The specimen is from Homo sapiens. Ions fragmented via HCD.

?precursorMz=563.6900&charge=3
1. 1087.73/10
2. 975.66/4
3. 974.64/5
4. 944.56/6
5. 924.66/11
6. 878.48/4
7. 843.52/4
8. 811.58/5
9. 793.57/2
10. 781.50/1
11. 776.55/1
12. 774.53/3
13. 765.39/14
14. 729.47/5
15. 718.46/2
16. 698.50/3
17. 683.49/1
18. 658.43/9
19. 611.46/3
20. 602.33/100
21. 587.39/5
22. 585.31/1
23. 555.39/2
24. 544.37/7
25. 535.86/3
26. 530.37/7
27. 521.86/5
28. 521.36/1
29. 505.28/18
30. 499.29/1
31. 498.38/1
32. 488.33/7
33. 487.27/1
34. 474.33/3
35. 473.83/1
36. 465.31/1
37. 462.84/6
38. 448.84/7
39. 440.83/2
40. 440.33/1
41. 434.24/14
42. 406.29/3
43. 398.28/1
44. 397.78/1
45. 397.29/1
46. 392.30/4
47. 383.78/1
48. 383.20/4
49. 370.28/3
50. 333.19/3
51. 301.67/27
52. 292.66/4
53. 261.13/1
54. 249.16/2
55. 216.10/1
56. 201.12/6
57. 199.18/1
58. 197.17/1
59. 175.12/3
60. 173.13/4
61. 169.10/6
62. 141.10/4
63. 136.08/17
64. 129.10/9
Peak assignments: 175.12 = y1 +R | 333.19 = y3 +TG | 434.24 = y4 +T | 505.28 = y5 +A | 602.33 = y6 +P | 301.67 = y6^2 | 765.39 = y7 +Y | 383.20 = y7^2 | 878.48 = y8 +L | 129.10 = b2^2 +KK | 370.28 = b3 +L | 498.38 = b4 +K | 611.46 = b5 +L | 698.50 = b6 +S | 811.58 = b7 +I | 406.29 = b7^2 | 924.66 = b8 +L | 462.84 = b8^2 | 1087.73 = b9 +Y | 544.37 = b9^2 | 729.47 = b13^2 | 487.27 = y5-18 | 585.31 = y6-17 | 292.66 = y6-18^2 | 793.57 = b7-18 | 397.29 = b7-18^2 | 397.78 = b7-17^2 | 141.10 = internal PA-28 | 169.10 = internal PA | 173.13 = internal LS-28 | 201.12 = internal LS | 261.13 = internal YP | 136.08 = imm Y
Best hit: KKLKLSILYPATTGR (confidence 99%)
Formula: C78H137N21O20; Theoretical neutral mass: 1688.0349 Da; Precursor mass error: +7.9 ppm; Bond coverage: 13 of 14; Protein's organism: Homo sapiens; Order not fixed by the main ion series: none